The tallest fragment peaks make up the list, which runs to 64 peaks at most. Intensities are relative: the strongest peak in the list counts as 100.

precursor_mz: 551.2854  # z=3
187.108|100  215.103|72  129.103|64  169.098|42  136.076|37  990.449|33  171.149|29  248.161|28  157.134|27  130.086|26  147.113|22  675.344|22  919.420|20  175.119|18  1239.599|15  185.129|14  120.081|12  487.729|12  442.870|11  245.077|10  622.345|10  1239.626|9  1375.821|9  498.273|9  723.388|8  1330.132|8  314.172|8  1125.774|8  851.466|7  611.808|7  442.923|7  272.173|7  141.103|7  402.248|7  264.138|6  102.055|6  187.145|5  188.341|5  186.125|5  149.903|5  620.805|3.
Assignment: VDVVDESGKTATTTTK
Estimated probability: 0.99
Chemical formula: C68H118N18O29 | Monoisotopic mass: 1650.8312 Da | Matched intensity: 50% | Bonds covered: 8 of 15 | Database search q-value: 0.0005 | Neutral mass: 1650.834 Da
Peak assignments: 102.055 [E immonium], 129.103 [y1-H2O], 130.086 [y1-NH3], 147.113 [y1], 186.125 [int. GK], 187.108 [a2], 215.103 [b2], 245.077 [int. DE], 248.161 [y2], 314.172 [b3], 498.273 [y10 2+], 622.345 [y6], 723.388 [y7], 1239.599 [y12]

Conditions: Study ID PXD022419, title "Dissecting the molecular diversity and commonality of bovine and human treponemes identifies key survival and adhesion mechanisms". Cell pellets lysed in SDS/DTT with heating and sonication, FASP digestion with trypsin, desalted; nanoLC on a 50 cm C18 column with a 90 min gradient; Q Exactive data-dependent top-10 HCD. Sample conditions: material: cell pellet. For digestion, trypsin was used. The instrument used was Q Exactive.